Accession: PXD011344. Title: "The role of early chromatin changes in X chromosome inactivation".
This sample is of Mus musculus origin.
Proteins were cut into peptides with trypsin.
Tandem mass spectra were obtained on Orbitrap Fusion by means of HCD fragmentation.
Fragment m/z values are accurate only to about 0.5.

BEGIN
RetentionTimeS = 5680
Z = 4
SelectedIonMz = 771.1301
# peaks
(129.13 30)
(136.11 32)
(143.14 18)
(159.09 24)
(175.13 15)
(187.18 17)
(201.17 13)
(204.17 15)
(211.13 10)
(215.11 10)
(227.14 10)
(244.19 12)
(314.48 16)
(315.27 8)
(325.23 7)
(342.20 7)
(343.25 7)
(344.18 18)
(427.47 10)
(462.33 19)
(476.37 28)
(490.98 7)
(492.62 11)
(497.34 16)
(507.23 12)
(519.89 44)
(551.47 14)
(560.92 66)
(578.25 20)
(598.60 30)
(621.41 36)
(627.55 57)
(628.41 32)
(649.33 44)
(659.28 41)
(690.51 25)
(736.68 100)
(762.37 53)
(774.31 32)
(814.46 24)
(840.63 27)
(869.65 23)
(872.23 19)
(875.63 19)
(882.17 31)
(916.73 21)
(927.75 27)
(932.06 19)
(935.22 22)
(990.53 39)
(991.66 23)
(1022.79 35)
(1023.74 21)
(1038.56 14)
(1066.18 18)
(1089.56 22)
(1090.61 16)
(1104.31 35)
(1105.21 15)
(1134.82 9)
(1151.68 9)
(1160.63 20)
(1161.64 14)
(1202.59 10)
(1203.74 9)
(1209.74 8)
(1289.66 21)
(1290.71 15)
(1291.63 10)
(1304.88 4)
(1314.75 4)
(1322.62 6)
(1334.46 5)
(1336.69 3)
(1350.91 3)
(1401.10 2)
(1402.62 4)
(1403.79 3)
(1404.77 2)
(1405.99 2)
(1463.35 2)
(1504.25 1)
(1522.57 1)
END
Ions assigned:
- 204.17: y2
- 507.23: y5
- 578.25: y6
- 649.33: y7
- 325.23: y7^2
- 762.37: y8
- 875.63: y9
- 990.53: y10
- 1089.56: y11
- 1202.59: y12
- 1289.66: y13
- 1402.62: y14
- 1022.79: y19^2
- 1066.18: y20^2
- 1134.82: y21^2
- 143.14: b2
- 814.46: b8
- 476.37: b9^2
- 1038.56: b10
- 519.89: b10^2
- 690.51: b13^2
- 840.63: b15^2
- 560.92: b15^3
- 598.60: b16^3
- 627.55: b17^3
- 1104.31: b20^2
- 736.68: b20^3
- 1160.63: b21^2
- 774.31: b21^3
- 129.13: y1-H2O
- 187.18: y2-NH3
- 1151.68: b21-H2O^2
- 136.11: imm(Y)
- 991.66: y10 M+1
- 1090.61: y11 M+1
- 1203.74: y12 M+1
- 1290.71: y13 M+1
- 1403.79: y14 M+1
Call: AARDGVEDHSPLMYHISLVDLLAACAEGK (strong)
Precursor error: -4.7 ppm; Explained intensity: 62%; Bonds covered: 16 of 28; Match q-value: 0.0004; Organism: Mus musculus; Neutral mass: 3080.491 Da